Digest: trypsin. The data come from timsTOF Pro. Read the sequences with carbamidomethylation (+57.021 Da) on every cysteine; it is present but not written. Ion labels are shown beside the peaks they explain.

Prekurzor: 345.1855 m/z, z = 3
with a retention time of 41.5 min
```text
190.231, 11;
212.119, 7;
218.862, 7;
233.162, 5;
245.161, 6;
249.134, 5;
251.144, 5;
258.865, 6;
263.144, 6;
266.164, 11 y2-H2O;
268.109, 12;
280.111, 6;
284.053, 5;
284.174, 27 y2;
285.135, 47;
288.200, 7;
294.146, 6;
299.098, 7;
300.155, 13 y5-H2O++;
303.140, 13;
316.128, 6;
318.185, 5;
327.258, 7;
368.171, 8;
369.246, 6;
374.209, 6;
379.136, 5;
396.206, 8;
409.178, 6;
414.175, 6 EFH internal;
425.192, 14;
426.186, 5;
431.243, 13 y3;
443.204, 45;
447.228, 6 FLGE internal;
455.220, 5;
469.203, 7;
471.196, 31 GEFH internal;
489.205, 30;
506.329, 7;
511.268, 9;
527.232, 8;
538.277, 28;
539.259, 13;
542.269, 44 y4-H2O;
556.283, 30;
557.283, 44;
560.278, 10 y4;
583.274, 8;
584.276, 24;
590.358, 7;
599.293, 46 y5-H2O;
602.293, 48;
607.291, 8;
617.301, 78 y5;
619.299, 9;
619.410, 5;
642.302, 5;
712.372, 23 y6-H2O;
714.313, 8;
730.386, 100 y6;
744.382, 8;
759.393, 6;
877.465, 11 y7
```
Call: VGFLGEFHK
Estimated confidence: 0.99
Monoisotopic mass: 1032.5393 Da | Share of listed intensity explained: 41% | Bonds covered: 6 of 8